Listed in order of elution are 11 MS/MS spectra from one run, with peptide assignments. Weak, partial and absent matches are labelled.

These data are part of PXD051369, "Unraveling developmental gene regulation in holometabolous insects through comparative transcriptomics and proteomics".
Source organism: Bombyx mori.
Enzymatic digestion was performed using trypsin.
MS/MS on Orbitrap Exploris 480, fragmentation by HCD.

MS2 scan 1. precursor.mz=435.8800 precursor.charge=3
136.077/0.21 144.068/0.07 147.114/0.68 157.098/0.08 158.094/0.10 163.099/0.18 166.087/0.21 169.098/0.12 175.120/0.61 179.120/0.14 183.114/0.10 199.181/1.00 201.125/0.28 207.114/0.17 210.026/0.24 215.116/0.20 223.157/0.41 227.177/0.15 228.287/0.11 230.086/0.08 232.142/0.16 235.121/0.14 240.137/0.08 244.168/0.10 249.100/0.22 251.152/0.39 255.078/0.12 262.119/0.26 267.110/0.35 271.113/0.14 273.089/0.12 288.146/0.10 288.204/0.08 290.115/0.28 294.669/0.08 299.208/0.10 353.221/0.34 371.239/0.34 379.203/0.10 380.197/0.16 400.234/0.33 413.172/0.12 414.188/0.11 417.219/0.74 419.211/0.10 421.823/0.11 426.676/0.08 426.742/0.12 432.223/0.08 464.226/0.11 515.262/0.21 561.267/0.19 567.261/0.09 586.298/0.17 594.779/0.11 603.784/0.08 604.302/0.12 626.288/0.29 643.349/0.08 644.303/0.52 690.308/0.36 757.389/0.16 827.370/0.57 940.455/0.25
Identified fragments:
175.120: y1
432.223: y3
561.267: y4
690.308: y5
827.370: y6
414.188: y6++
940.455: y7
603.784: y9++
240.137: b4++
158.094: y1-NH3
594.779: y9-H2O++
201.125: a2
380.197: int. EHL
Candidate peptides:
* VEHLHEEQER (prob. 0.99)
Modifications: none; Bond coverage: 7 of 9; Neutral mass: 1304.618 Da; Specificity: one end was not made by the enzyme

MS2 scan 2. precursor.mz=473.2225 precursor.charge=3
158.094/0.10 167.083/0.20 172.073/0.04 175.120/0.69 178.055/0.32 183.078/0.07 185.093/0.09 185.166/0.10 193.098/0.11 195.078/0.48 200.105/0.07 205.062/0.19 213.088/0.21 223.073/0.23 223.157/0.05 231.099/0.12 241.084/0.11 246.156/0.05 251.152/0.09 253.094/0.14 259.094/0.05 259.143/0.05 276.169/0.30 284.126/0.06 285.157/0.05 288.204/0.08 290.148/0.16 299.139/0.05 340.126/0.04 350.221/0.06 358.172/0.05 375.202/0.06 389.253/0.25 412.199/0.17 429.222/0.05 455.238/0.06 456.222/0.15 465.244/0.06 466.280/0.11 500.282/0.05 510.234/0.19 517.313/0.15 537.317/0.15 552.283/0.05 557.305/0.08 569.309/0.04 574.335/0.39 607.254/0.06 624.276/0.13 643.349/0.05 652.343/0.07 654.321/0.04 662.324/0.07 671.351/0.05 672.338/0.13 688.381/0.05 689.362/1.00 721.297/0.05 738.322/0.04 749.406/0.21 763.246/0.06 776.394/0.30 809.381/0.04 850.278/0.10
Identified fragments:
175.120: y1
510.234: y3
624.276: y4
738.322: y5
350.221: b3
465.244: b4
552.283: b5
158.094: y1-NH3
607.254: y4-NH3
721.297: y5-NH3
662.324: b6-H2O
185.166: a2
Candidate peptides:
* VIHDSQNNYD[+57.0215]R (prob. 0.55)
Neutral mass: 1416.646 Da

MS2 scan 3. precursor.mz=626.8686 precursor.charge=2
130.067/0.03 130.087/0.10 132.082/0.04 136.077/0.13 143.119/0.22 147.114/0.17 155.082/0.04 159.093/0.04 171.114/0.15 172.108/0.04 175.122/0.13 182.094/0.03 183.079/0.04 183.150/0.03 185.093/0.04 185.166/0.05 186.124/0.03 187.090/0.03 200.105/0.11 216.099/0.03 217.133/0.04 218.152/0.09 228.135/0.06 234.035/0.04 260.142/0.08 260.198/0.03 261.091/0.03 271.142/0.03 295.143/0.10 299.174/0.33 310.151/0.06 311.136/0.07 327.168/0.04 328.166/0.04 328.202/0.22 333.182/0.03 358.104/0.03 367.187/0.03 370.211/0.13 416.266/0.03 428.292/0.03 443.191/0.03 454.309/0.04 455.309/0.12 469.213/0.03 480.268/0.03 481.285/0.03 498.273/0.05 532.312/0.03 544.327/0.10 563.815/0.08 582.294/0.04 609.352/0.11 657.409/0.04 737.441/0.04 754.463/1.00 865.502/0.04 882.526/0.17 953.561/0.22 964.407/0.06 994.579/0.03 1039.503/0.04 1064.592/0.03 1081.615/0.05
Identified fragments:
175.122: y1
416.266: y4
544.327: y6
657.409: y7
754.463: y8
882.526: y9
953.561: y10
1081.615: y11
171.114: b2
299.174: b3
370.211: b4
498.273: b5
328.202: y3-NH3
737.441: y8-NH3
865.502: y9-NH3
1064.592: y11-NH3
480.268: b5-H2O
143.119: a2
172.108: int. QA-CO
200.105: int. QA
228.135: int. VQ
271.142: int. GAAA
328.166: int. QAQ
Candidate peptides:
* AVQAQPLGAAAVR selected as M+1 (prob. 0.99)
Modifications: none; Bond coverage: 8 of 12; Taxon: Bombyx mori; Neutral mass: 1251.723 Da (M+1 peak)

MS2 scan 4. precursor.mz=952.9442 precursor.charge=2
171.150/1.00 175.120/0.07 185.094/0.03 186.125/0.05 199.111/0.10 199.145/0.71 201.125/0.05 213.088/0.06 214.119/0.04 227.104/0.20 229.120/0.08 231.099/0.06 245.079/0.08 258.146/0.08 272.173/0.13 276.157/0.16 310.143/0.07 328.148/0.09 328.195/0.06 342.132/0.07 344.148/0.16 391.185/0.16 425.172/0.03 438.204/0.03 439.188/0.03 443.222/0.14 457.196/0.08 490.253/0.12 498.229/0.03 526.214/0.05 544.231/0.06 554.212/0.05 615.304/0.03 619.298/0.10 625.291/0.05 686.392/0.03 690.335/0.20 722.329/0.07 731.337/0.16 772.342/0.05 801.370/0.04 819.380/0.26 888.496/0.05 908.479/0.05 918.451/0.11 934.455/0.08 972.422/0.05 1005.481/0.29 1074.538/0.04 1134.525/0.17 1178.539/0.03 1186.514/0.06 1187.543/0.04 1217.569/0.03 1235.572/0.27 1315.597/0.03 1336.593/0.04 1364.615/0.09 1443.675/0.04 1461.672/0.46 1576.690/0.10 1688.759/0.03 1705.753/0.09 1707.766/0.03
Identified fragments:
276.157: y2
391.185: y3
490.253: y4
619.298: y5
690.335: y6
819.380: y7
918.451: y8
1005.481: y9
1134.525: y10
1235.572: y11
1364.615: y12
1461.672: y13
731.337: y13++
1576.690: y14
1705.753: y15
199.145: b2
443.222: b4
258.146: y2-H2O
801.370: y7-H2O
1217.569: y11-H2O
722.329: y13-H2O++
171.150: a2
185.094: int. DP-CO
199.111: int. PE-CO
201.125: int. VE-CO
213.088: int. DP
227.104: int. PE
229.120: int. VE
231.099: int. ET
245.079: int. ED
342.132: int. EDP
344.148: int. VED
457.196: int. PETE
544.231: int. PETES
Candidate peptides:
* VVEDPETESVEAEVDEK selected as M+1 (prob. 0.99)
Modifications: none; Bond coverage: 14 of 16; Taxon: Bombyx mori; Neutral mass: 1903.874 Da (M+1 peak)

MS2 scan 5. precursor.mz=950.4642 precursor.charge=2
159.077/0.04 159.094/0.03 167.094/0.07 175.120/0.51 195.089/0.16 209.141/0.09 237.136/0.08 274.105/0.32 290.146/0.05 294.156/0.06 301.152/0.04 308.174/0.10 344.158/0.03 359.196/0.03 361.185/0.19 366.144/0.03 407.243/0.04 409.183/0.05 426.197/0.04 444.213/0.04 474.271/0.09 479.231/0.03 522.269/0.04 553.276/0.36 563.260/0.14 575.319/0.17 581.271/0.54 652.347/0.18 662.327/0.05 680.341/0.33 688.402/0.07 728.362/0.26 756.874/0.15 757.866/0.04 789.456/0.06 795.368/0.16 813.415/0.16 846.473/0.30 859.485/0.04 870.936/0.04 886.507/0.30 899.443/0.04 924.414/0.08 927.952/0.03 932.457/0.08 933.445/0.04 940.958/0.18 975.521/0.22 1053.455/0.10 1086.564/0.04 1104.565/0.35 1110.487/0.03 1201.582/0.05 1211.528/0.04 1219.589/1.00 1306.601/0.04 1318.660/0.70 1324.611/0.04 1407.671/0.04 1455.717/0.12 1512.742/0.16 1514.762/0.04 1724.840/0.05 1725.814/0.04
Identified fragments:
175.120: y1
290.146: y2
361.185: y3
474.271: y4
575.319: y5
688.402: y6
789.456: y7
846.473: y8
975.521: y9
1104.565: y10
1219.589: y11
1318.660: y12
1455.717: y13
728.362: y13++
1512.742: y14
756.874: y14++
813.415: y15++
870.936: y16++
899.443: y17++
159.077: b2
274.105: b3
444.213: b5
581.271: b6
680.341: b7
795.368: b8
924.414: b9
1053.455: b10
1110.487: b11
1211.528: b12
1324.611: b13
344.158: y3-NH3
1201.582: y11-H2O
426.197: b5-H2O
563.260: b6-H2O
662.327: b7-H2O
1306.601: b13-H2O
553.276: a6
652.347: a7
940.958: p-H2O++
167.094: int. GH-CO
195.089: int. GH
209.141: int. HV-CO
237.136: int. HV
294.156: int. GHV
308.174: int. LGH
407.243: int. LGHV
409.183: int. GHVD
Candidate peptides:
* TGDLGHVDEEGTLTIADR selected as M+1 (prob. 0.99)
Modifications: none; Bond coverage: 17 of 17; Taxon: Bombyx mori; Neutral mass: 1898.914 Da (M+1 peak)

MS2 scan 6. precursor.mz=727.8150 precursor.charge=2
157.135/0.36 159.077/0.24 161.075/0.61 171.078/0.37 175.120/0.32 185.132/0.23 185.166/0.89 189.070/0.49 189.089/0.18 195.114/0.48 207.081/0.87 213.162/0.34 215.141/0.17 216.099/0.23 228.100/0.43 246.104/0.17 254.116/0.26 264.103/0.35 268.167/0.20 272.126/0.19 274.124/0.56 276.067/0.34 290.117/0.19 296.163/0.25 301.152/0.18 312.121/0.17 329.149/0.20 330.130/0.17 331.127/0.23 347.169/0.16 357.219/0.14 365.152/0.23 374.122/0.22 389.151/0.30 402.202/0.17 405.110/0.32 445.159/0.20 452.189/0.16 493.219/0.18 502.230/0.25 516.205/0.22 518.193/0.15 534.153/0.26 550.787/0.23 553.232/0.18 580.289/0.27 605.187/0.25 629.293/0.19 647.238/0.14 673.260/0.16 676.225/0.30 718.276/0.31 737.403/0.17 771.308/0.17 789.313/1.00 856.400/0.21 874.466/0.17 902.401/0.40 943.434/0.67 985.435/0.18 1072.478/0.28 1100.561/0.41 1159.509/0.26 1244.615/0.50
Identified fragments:
207.081: y2
264.103: y3
365.152: y4
452.189: y5
553.232: y6
274.124: b2
389.151: b3
518.193: b4
647.238: b5
718.276: b6
789.313: b7
902.401: b8
189.070: y2-H2O
771.308: b7-H2O
985.435: b9-H2O
1072.478: b10-H2O
254.116: int. EAA-H2O
272.126: int. EAA
290.117: int. TGM
312.121: int. EEA-H2O
330.130: int. EEA
374.122: int. DEE
405.110: int. C[+57.0215]DE
445.159: int. DEEA
534.153: int. C[+57.0215]DEE
Candidate peptides:
* LC[+57.0215]DEEAALTSTGMG (prob. 0.99)
Modifications: carbamidomethylation on C2; Bond coverage: 11 of 13; Neutral mass: 1453.615 Da; Specificity: one end was not made by the enzyme

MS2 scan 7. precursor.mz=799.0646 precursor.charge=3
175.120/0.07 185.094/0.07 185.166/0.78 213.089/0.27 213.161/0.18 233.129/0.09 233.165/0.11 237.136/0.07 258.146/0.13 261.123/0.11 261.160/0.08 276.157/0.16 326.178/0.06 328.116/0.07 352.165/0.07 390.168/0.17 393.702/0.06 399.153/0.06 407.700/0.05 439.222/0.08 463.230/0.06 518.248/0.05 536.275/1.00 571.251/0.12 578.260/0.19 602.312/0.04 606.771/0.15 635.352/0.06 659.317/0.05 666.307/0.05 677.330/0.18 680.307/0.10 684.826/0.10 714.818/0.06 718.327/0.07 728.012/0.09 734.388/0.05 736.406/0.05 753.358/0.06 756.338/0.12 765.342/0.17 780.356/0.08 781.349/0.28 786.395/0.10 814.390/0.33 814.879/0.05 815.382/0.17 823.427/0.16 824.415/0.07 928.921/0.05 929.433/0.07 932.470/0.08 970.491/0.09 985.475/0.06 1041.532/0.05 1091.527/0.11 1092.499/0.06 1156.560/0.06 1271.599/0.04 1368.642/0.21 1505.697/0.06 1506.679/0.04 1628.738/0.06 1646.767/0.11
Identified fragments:
276.157: y2
439.222: y3
536.275: y4
823.427: y7
970.491: y8
1041.532: y9
1156.560: y10
1271.599: y11
1368.642: y12
684.826: y12++
1505.697: y13
753.358: y13++
985.475: y17++
728.012: y19+++
213.161: b2
677.330: b12++
258.146: y2-H2O
185.166: a2
185.094: int. PD-CO
213.089: int. PD
233.129: int. PY-CO
237.136: int. VH
261.123: int. PY
328.116: int. PDD
352.165: int. HDV
390.168: int. PYE
399.153: int. PDDA
463.230: int. PDLH
578.260: int. PDLHD
Candidate peptides:
* LVPDLHDVHPDDAFSTVPYEK selected as M+1 (prob. 0.99)
Modifications: none; Bond coverage: 12 of 20; Taxon: Bombyx mori; Neutral mass: 2394.172 Da (M+1 peak)

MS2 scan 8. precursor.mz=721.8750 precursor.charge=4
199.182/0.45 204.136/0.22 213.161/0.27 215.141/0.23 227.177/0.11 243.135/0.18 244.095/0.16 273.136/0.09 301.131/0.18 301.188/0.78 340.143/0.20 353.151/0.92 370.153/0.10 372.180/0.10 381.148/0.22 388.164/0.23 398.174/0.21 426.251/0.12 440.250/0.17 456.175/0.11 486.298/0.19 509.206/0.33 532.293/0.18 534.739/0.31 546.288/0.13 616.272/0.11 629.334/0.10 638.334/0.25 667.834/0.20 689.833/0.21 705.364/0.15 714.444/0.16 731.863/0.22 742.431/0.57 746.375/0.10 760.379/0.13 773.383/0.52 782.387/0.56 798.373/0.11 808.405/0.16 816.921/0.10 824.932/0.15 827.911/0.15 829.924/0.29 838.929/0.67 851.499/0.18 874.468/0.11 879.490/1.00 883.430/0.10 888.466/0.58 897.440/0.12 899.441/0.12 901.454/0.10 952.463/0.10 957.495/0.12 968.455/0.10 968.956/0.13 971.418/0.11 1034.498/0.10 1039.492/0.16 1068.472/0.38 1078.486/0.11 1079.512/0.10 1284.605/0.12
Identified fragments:
957.495: y15++
243.135: b2
372.180: b3
1034.498: y8-NH3
827.911: y13-NH3++
952.463: b9-NH3
215.141: a2
Candidate peptides:
* LEEIGALDQIENLQQHENEQIYKK selected as M+2 (prob. 0.25)
Neutral mass: 2883.471 Da (M+2 peak)

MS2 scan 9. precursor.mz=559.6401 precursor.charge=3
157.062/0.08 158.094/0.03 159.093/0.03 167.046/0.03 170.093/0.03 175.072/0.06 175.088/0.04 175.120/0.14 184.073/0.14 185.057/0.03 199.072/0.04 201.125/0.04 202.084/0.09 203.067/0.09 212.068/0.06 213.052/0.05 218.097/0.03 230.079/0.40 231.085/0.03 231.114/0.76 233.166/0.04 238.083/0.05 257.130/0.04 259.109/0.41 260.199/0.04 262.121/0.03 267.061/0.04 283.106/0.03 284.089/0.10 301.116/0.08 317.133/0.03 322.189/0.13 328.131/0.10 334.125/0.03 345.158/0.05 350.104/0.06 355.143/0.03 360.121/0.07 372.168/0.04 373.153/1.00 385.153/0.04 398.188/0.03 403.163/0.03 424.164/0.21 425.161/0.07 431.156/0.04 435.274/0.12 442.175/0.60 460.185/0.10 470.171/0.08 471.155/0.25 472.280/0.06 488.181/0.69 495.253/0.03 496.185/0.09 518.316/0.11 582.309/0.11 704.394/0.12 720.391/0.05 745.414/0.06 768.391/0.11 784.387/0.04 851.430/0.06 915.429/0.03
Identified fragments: -
Candidate peptides: no confident match
Neutral mass: 1675.898 Da

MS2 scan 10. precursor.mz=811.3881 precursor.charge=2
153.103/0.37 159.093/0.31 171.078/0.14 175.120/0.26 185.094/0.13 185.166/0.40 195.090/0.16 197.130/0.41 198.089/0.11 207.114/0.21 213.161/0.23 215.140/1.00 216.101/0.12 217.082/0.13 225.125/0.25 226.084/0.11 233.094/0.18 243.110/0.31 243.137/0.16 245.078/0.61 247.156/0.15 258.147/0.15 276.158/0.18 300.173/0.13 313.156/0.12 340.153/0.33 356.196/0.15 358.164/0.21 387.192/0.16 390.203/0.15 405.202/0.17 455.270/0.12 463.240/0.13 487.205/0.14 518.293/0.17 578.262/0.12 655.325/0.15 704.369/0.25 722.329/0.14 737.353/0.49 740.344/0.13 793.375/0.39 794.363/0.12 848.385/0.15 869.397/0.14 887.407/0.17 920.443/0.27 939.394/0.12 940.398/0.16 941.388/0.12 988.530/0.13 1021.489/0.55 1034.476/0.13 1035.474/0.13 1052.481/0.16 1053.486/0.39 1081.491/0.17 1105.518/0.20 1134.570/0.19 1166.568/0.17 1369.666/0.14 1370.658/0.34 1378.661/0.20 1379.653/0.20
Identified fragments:
276.158: y2
405.202: y3
518.293: y4
704.369: y5
920.443: y7
1021.489: y8
1134.570: y9
1378.661: y11
243.137: b2
358.164: b3
487.205: b4
258.147: y2-H2O
387.192: y3-H2O
225.125: b2-H2O
340.153: b3-H2O
215.140: a2
159.093: Imm-W
1379.653: y11 13C
Candidate peptides:
* EIDELTSEWLEEK selected as M+1 (prob. 0.99)
Modifications: none; Bond coverage: 9 of 12; Taxon: Bombyx mori; Neutral mass: 1620.762 Da (M+1 peak)

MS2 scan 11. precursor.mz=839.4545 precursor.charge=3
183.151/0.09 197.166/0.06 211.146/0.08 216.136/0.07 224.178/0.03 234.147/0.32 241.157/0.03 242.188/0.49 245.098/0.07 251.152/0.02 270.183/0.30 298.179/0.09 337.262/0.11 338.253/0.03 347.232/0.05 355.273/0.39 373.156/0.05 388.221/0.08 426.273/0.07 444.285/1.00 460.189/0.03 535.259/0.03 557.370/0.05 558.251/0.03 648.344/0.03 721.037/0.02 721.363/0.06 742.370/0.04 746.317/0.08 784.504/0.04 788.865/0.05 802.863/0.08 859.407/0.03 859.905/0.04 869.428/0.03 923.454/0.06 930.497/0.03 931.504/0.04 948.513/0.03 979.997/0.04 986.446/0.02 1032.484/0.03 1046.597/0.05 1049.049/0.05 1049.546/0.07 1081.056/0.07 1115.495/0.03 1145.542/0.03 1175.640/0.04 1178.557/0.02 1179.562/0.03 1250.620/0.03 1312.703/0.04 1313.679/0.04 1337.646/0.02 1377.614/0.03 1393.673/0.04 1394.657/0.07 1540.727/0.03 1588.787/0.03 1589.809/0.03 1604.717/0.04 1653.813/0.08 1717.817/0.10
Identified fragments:
234.147: y2
347.232: y3
444.285: y4
557.370: y5
784.504: y7
1046.597: y9
1175.640: y10
1312.703: y11
721.037: y18+++
242.188: b2
355.273: b3
923.454: b15++
979.997: b16++
216.136: y2-H2O
426.273: y4-H2O
270.183: y5-H2O++
648.344: y11-NH3++
224.178: b2-H2O
337.262: b3-H2O
183.151: int. IP-CO
211.146: int. IP
245.098: int. PM[+15.9949]
298.179: int. PLS
373.156: int. PM[+15.9949]Q
460.189: int. PM[+15.9949]QS
Candidate peptides:
* LKIPM[+15.9949]QSIFEHEFDNLIPLSK selected as M+1 (prob. 0.90)
* LKIP[+15.9949]MQSIFEHEFDNLIPLSK selected as M+1 (prob. 0.05)
The site of the modification is ambiguous.
Modifications: oxidation on M5; Bond coverage: 11 of 20; Taxon: Bombyx mori; Neutral mass: 2515.342 Da (M+1 peak)